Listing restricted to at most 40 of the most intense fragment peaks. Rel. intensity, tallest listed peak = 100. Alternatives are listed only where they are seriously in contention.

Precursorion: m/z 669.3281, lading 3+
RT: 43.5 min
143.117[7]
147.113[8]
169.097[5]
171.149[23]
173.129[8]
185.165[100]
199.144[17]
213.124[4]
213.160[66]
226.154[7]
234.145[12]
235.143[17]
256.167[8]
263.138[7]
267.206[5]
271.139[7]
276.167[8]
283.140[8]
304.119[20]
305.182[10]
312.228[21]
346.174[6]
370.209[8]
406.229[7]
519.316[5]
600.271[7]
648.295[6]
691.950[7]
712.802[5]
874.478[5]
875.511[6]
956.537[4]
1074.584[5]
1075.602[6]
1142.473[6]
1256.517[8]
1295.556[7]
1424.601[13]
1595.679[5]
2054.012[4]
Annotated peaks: 147.113 (y1) | 234.145 (y2) | 305.182 (y3) | 406.229 (y4) | 519.316 (y5) | 1142.473 (y8) | 1256.517 (y9) | 1424.601 (y11) | 712.802 (y11++) | 1595.679 (y13) | 213.160 (b2) | 312.228 (b3) | 185.165 (a2) | 169.097 (internal-PA) | 171.149 (internal-VV-CO) | 199.144 (internal-VV) | 256.167 (internal-VVG) | 271.139 (internal-VGN) | 283.140 (internal-NPA) | 370.209 (internal-VVGN)
Peptide candidates: {"VIVVGNPANTNC(gsh)LTASK": "good, 85%"}
PTMs: glutathionylation on C12; Theoretical neutral mass: 2004.9609 Da; Error: +0.8 ppm; Matched intensity: 70%; Bonds covered: 11 of 16; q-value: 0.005; Source protein: Malate dehydrogenase, cytoplasmic (MDH1, Q3T145); Precursor neutral mass: 2004.962 Da; Order not fixed by the main ion series: V1-I2, G5-N6, P7-A8, T10-C12

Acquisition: Species of origin: Bos taurus. The sample: material: anterior pituitary; time: 21 weeks of age. The proteins had been digested by trypsin. Note that the data were acquired on Q Exactive HF with HCD fragmentation.